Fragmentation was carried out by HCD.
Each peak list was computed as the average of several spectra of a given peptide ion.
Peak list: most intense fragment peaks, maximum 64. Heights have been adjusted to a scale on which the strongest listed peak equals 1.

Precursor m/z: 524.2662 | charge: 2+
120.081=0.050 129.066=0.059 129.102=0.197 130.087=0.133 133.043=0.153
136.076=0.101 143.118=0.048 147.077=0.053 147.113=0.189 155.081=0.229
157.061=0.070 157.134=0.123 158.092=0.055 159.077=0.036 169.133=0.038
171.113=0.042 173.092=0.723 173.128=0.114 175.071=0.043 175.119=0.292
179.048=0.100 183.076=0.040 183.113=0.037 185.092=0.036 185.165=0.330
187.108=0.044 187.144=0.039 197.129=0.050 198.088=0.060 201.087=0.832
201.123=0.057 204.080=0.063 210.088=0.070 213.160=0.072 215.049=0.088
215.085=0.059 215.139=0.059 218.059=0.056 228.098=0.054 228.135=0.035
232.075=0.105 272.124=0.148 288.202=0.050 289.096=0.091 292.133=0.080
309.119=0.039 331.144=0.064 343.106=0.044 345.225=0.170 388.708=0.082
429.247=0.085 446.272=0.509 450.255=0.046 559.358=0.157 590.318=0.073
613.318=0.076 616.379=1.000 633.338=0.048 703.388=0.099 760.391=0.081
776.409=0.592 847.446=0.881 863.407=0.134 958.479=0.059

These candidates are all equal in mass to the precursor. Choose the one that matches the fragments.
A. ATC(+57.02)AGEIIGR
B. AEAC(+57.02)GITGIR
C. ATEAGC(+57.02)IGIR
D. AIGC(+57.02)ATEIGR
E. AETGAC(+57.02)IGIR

AEAC(+57.02)GITGIR, labeled B.

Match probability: 99%
Peaks accounted for:
133.043  Imm-C(cam)
143.118  internal GI-CO
158.092  y1-NH3
159.077  internal TG
171.113  internal GI
173.092  a2
175.119  y1
183.076  b2-H2O
187.144  internal IT-CO
197.129  internal IT-H2O
201.087  b2
204.080  internal AC(+57.02)-CO
215.139  internal IT
218.059  internal C(+57.02)G
232.075  internal AC(+57.02)
272.124  b3
288.202  y2
289.096  internal AC(+57.02)G
331.144  internal C(+57.02)GI
345.225  y3
388.708  y7 2+
429.247  y4-NH3
446.272  y4
559.358  y5
616.379  y6
776.409  y7
847.446  y8
958.479  y9-H2O